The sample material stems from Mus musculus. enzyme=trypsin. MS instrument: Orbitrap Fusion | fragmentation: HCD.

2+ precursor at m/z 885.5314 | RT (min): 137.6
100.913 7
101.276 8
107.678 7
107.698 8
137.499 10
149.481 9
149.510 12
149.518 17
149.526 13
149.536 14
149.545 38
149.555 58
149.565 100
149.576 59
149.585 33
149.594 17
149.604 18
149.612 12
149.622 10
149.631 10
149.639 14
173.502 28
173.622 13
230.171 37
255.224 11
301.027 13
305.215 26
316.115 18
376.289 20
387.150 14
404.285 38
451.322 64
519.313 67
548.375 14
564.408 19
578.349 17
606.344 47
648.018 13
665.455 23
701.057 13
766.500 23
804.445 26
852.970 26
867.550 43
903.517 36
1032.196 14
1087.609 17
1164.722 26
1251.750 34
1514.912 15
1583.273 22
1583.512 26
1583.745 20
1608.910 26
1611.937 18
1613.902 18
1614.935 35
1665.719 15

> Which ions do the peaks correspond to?
451.322: y1; 564.408: y2; 665.455: y3; 766.500: y4; 867.550: y5; 1164.722: y8; 1251.750: y9; 404.285: b1; 519.313: b2; 606.344: b3; 804.445: b5; 903.517: b6; 1087.609: b8-18; 376.289: a1; 578.349: a3; 305.215: tag ion

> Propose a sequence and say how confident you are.
(tmtpro)-VDSPTVTTTLK(tmtpro) (prob. 0.99)